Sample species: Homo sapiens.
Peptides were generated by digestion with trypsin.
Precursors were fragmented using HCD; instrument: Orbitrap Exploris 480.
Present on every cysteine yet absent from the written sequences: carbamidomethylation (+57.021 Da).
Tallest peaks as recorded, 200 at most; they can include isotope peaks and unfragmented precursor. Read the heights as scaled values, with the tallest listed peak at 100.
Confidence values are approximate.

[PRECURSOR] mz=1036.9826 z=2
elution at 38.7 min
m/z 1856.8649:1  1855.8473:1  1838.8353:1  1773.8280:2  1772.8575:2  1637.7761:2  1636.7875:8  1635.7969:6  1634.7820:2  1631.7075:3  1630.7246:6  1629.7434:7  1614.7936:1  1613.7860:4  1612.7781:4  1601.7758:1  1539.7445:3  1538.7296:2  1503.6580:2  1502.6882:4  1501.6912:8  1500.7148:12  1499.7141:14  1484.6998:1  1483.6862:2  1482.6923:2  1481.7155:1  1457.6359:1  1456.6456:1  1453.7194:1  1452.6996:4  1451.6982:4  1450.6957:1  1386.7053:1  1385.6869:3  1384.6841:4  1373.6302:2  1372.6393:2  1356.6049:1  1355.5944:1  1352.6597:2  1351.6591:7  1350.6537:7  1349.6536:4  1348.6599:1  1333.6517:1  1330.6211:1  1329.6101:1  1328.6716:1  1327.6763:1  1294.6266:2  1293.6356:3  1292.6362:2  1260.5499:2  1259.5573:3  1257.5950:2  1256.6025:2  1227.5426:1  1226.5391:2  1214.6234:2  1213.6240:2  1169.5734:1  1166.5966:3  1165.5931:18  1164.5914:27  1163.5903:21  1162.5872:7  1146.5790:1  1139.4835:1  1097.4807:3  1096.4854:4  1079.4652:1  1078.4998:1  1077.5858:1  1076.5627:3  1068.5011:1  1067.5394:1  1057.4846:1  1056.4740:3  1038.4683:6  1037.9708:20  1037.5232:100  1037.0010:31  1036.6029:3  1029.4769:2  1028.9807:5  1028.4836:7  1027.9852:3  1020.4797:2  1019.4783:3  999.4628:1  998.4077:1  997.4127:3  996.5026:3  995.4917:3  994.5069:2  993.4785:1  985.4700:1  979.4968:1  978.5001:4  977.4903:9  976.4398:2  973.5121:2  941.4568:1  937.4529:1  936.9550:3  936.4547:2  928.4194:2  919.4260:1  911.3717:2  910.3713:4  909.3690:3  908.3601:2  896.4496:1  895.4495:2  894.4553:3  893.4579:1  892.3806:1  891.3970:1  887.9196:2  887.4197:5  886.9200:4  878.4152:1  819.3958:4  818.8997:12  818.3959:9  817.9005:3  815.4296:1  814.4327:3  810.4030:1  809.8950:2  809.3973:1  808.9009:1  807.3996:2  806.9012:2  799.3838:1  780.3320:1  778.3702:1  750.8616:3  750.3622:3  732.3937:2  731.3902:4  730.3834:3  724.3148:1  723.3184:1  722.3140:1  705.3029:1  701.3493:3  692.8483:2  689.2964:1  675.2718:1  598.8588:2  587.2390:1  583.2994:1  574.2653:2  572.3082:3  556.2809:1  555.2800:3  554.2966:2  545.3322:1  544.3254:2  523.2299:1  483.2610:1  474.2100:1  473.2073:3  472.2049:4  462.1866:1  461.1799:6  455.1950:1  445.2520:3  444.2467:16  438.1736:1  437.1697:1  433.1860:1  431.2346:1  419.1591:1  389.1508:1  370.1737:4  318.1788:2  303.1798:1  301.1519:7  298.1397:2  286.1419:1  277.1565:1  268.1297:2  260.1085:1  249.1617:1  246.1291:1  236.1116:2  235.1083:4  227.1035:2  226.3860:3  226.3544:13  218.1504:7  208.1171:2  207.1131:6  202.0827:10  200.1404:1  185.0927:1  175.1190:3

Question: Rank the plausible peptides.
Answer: SNVCIN[Deamidated]GNHVYLEQPEAK
Reliability: highly likely

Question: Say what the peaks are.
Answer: 200.1404 y2-H2O, 202.0827 b2, 218.1504 y2, 286.1419 internal IN[Deamidated]G, 298.1397 internal PEA, 301.1519 b3, 389.1508 internal CIN[Deamidated], 433.1860 a4, 444.2467 y4, 445.2520 y4 M+1, 461.1799 b4, 462.1866 b4 M+1, 554.2966 y5-H2O, 555.2800 y5-NH3, 556.2809 y5-NH3 M+1, 572.3082 y5, 574.2653 b5, 689.2964 b6, 692.8483 y12^2+, 701.3493 y6, 750.3622 y13^2+, 750.8616 y13^2+ M+1, 806.9012 y14^2+, 807.3996 y14^2+ M+1, 814.4327 y7, 815.4296 y7 M+1, 878.4152 y15-NH3^2+, 886.9200 y15^2+, 887.4197 y15^2+ M+1, 887.9196 y15^2+ M+2, 919.4260 b16-H2O^2+, 928.4194 b16^2+, 936.4547 y16^2+, 936.9550 y16^2+ M+1, 937.4529 y16^2+ M+2, 977.4903 y8, 978.5001 y8 M+1, 979.4968 y8 M+2, 993.4785 y17^2+, 997.4127 b9, 998.4077 b9 M+1, 1027.9852 precursor-H2O^2+, 1028.4836 precursor-NH3^2+, 1028.9807 precursor-NH3^2+ M+1, 1029.4769 precursor-NH3^2+ M+2, 1076.5627 y9, 1079.4652 b10-NH3, 1096.4854 b10, 1097.4807 b10 M+1, 1213.6240 y10, 1214.6234 y10 M+1, 1259.5573 b11, 1260.5499 b11 M+1, 1327.6763 y11, 1328.6716 y11 M+1, 1355.5944 b12-NH3, 1356.6049 b12-NH3 M+1, 1372.6393 b12, 1384.6841 y12, 1385.6869 y12 M+1, 1481.7155 y13-H2O, 1482.6923 y13-NH3, 1483.6862 y13-NH3 M+1, 1484.6998 y13-NH3 M+2, 1499.7141 y13, 1500.7148 y13 M+1, 1501.6912 b13, 1502.6882 b13 M+1, 1612.7781 y14, 1613.7860 y14 M+1, 1614.7936 y14 M+2, 1629.7434 b14, 1855.8473 b16, 1856.8649 b16 M+1

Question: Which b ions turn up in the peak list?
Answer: b2, b3, b4, b5, b6, b9, b10, b11, b12, b13, b14 and b16.

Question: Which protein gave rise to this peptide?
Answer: Rab11 family-interacting protein 1 (RAB11FIP1, Q6WKZ4), residues 315 to 332.